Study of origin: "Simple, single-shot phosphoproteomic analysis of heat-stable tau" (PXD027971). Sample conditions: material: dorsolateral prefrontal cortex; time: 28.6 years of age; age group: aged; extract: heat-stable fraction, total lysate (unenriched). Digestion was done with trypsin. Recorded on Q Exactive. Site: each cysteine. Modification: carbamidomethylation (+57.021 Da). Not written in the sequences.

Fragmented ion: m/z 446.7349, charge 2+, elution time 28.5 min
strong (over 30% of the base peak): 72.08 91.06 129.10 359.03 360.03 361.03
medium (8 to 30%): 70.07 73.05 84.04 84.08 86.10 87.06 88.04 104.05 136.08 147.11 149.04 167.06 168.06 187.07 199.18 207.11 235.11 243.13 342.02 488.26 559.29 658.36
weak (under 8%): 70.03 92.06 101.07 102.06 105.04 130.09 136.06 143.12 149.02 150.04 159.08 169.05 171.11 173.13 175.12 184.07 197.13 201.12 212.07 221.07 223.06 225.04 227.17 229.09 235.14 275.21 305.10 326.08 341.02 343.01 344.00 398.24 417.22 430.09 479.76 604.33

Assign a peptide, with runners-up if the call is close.
AYVAANQR (prob. 0.99)

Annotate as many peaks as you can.
72.08 = immonium V | 84.04 = immonium Q-NH3 | 87.06 = immonium N | 101.07 = immonium Q | 136.08 = immonium Y | 175.12 = y1 | 207.11 = a2 | 235.11 = b2 | 417.22 = y3 | 488.26 = y4 | 559.29 = y5 | 658.36 = y6

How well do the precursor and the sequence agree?
The expected m/z is 446.7354, making the error -1.1 ppm.

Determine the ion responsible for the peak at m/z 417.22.
m/z 417.22 is y3: the last 3 residues (NQR), charge 1+.

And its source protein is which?
CS025 protein (C19orf25, H9FQC3, Macaca mulatta), residues 68 to 75.

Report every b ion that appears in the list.
b2.